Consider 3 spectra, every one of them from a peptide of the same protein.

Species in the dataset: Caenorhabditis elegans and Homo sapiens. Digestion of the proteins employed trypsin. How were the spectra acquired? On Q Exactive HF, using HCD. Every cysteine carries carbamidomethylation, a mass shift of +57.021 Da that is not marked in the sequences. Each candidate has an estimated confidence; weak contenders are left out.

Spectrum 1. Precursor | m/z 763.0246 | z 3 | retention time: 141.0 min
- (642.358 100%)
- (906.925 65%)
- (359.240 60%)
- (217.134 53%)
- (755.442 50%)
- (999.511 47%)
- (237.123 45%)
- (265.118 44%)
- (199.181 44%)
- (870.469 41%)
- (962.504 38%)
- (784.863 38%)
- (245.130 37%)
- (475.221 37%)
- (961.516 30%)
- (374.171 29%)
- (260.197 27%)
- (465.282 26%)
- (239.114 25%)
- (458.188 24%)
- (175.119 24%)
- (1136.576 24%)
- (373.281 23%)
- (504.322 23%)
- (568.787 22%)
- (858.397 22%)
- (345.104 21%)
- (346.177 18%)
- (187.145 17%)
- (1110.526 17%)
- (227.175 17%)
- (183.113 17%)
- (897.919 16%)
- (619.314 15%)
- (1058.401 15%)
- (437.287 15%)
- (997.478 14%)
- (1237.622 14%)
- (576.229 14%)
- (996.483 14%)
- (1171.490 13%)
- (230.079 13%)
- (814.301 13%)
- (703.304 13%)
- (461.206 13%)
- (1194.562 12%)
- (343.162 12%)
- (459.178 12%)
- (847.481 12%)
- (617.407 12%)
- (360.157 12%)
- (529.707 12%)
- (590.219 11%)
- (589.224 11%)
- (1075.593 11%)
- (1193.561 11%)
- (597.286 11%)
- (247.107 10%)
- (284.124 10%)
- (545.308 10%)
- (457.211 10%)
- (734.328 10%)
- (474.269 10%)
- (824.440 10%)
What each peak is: 175.119 is y1 +R, 359.240 is y3 +IA, 474.269 is y4 +D, 545.308 is y5 +A, 642.358 is y6 +P, 755.442 is y7 +L, 870.469 is y8 +D, 999.511 is y9 +E, 1136.576 is y10 +H, 568.787 is y10 2+, 1237.622 is y11 +T, 619.314 is y11 2+, 784.863 is y14 2+ +TDD, 858.397 is y15 2+ +F, 906.925 is y16 2+ +P, 374.171 is b3 +(pyro)-QVY, 475.221 is b4 +T, 897.919 is y16-H2O 2+, 457.211 is b4-H2O, 458.188 is b4-NH3, 183.113 is a2, 346.177 is a3, 217.134 is int PF-CO, 237.123 is int YT-CO, 239.114 is int TH, 245.130 is int PF, 247.107 is int YT-H2O, 265.118 is int YT, 284.124 is int PAD, 461.206 is int PFTD, 576.229 is int PFTDD
Best hit: (pyro)-QVYTPFTDDTHEDLPADIAR 99%

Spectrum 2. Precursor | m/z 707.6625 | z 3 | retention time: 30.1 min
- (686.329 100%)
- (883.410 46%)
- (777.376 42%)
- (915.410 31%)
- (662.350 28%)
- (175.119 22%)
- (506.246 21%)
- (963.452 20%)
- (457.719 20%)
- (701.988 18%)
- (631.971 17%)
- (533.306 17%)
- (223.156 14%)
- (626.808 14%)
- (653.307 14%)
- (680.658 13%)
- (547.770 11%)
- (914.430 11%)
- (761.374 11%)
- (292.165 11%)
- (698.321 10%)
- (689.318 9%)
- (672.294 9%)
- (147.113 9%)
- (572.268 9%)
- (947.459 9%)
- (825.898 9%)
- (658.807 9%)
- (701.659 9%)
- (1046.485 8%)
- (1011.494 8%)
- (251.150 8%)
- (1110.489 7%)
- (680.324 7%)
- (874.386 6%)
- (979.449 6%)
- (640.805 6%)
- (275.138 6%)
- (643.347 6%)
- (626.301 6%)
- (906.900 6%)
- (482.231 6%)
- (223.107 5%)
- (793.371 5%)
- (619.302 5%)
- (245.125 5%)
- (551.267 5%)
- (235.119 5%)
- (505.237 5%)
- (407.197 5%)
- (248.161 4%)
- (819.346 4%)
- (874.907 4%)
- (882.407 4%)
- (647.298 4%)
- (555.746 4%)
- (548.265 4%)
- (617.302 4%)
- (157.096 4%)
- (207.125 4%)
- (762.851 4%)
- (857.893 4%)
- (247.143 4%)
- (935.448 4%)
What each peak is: 175.119 is y1 +R, 533.306 is y5, 662.350 is y6 +E, 777.376 is y7 +D, 914.430 is y8 +H, 457.719 is y8 2+, 1011.494 is y9 +P, 506.246 is y9 2+, 793.371 is y14 2+, 857.893 is y15 2+ +E, 572.268 is y15 3+, 915.410 is y16 2+ +D, 979.449 is y17 2+ +K, 653.307 is y17 3+, 292.165 is b2 +YK, 407.197 is b3 +D, 963.452 is b8, 482.231 is b8 2+, 1110.489 is b9 +M(ox), 555.746 is b9 2+, 245.125 is y2-NH3, 761.374 is y14-CH4SO 2+, 825.898 is y15-CH4SO 2+, 883.410 is y16-CH4SO 2+, 906.900 is y16-NH3 2+, 947.459 is y17-CH4SO 2+, 275.138 is b2-NH3, 617.302 is b5-H2O, 1046.485 is b9-CH4SO, 686.329 is precursor-CH4SO 3+, 701.659 is precursor-H2O 3+, 701.988 is precursor-NH3 3+, 207.125 is int PH-CO, 235.119 is int PH
Best hit: YKDEVRGDM(ox)PHDEGTLSR 99%

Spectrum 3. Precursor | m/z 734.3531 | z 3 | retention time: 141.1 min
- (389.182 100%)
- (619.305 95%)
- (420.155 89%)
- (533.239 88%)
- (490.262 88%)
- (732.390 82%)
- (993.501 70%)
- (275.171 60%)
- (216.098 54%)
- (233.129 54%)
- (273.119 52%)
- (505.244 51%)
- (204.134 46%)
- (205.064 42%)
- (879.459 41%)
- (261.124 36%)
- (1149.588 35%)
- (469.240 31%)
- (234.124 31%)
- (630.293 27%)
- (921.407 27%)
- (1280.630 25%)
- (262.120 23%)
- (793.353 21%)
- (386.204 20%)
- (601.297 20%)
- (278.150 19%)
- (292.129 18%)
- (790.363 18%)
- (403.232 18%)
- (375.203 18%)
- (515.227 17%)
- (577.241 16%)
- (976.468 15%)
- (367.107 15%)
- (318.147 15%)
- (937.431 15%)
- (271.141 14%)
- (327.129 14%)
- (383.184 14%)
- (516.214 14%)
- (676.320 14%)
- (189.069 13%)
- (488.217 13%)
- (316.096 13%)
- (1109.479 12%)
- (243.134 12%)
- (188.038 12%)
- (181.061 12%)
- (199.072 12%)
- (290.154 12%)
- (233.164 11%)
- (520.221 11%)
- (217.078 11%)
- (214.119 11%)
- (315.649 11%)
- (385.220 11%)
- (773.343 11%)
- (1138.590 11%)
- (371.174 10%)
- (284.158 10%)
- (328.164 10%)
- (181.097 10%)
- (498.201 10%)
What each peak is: 204.134 is y2 +GK, 275.171 is y3 +A, 403.232 is y4 +Q, 490.262 is y5 +S, 619.305 is y6 +E, 732.390 is y7 +L, 879.459 is y8 +F, 993.501 is y9 +N, 1149.588 is y11 +GV, 1280.630 is y12 +M, 216.098 is b2 +SQ, 273.119 is b3 +G, 420.155 is b4 +M(ox), 533.239 is b5 +I, 630.293 is b6 +P, 793.353 is b7 +Y, 921.407 is b8 +Q, 1109.479 is b10 +MG, 385.220 is y4-H2O, 386.204 is y4-NH3, 601.297 is y6-H2O, 976.468 is y9-NH3, 199.072 is b2-NH3, 469.240 is b5-CH4SO, 515.227 is b5-H2O, 516.214 is b5-NH3, 505.244 is a5, 189.069 is int MG, 205.064 is int GM(ox), 214.119 is int VN, 233.129 is int PY-CO, 234.124 is int NF-CO, 243.134 is int LE, 261.124 is int PY, 262.120 is int NF, 271.141 is int GVN, 292.129 is int YQ, 318.147 is int GM(ox)I, 375.203 is int NFL, 389.182 is int PYQ, 520.221 is int PYQM, 577.241 is int PYQMG
Best hit: SQGM(ox)IPYQMGVNFLESQAGK 99%

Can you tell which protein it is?
Calponin-like protein OV9M (clik-1, Q23050, Caenorhabditis elegans).

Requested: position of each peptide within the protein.
YKDEVRGDMPHDEGTLSR (269-286), SQGMIPYQMGVNFLESQAGK (321-340), QVYTPFTDDTHEDLPADIAR (348-367).

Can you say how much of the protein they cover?
58 of 406 residues covered (14%).